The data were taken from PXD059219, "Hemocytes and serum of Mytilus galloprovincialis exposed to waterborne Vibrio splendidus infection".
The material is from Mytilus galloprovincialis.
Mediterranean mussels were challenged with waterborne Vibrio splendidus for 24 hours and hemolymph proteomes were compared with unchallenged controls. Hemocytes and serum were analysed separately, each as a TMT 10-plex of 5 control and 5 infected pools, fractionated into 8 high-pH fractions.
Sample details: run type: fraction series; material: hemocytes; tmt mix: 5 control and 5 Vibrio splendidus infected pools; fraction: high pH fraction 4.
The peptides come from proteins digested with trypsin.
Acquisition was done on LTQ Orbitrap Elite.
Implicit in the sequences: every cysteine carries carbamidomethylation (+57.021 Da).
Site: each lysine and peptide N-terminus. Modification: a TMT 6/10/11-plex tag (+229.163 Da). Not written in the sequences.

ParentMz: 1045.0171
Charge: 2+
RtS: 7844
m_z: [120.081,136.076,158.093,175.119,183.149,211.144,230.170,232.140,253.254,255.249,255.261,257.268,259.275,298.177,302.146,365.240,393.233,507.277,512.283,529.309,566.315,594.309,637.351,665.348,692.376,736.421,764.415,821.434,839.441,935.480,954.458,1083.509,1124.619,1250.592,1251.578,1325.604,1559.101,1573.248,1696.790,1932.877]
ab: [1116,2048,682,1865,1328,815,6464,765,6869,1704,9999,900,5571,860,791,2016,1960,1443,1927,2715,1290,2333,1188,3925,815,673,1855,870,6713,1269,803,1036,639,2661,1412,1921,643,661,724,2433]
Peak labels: {"y1 +R": 175.119, "y2 +G": 232.140, "y5 +PLS": 529.309, "y6 +Y": 692.376, "y7 +F": 839.441, "y8 +D": 954.458, "y9 +E": 1083.509, "y12 +GNA": 1325.604, "y16": 1696.790, "b1 +Y": 393.233, "b2 +N": 507.277, "b3 +S": 594.309, "b4 +A": 665.348, "b5 +V": 764.415, "b6 +G": 821.434, "b7 +N": 935.480, "b10 +AED": 1250.592, "y1-NH3": 158.093, "y3-NH3": 302.146, "y5-NH3": 512.283, "a1": 365.240, "a3": 566.315, "a4": 637.351, "a5": 736.421, "int(PL-CO)": 183.149, "int(PL)": 211.144, "int(PLS)": 298.177, "imm F": 120.081, "imm Y": 136.076, "cleaved tag": 230.170}
Best hit: YNSAVGNAEDFYPLSGR
How sure: 99%
Other contenders: none
Mods: only the fixed ones
Chemical formula: C90[13C]4H138N23[15N]O30
Calculated monoisotopic mass: 2088.0115 Da
Mass error: +3.9 ppm
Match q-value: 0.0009
Protein: Uncharacterized protein (MGAL_10B048265, A0A8B6FMY9)
Position in protein: 71-87
Species: Mytilus galloprovincialis
Neutral mass: 2088.020 Da
Order taken from the database: P13-S15